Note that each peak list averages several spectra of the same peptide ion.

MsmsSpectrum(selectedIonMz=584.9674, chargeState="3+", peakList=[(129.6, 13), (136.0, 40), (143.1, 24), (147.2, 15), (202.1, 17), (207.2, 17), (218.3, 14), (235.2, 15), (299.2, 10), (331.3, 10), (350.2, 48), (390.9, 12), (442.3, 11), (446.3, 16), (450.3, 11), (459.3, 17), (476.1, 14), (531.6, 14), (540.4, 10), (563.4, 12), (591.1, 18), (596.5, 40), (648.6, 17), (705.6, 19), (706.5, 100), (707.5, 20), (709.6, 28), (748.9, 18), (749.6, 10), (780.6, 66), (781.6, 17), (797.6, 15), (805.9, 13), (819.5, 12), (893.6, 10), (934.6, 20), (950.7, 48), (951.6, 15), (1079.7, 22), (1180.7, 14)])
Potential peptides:
* AANSNDTEGIALHQLAK, probability 0.99
Cleavages seen: 15 of 16 | Residues whose order the peaks leave open: none
Peak annotations: 143.1 is b2, 147.2 is y1, 218.3 is y2, 331.3 is y3, 390.9 is y7^2+, 442.3 is y4-NH3, 459.3 is y4, 476.1 is y9^2+, 540.4 is y10^2+, 591.1 is y11^2+, 596.5 is y5, 648.6 is y12^2+, 705.6 is y13^2+, 709.6 is y6, 748.9 is y14^2+, 780.6 is y7, 781.6 is y7 iso1, 805.9 is y15^2+, 893.6 is y8, 950.7 is y9, 951.6 is y9 iso1, 1079.7 is y10, 1180.7 is y11

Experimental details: Biological source: Zea mays. Fragment ions were generated by HCD. MS2 resolution: low (0.5 m/z tolerance).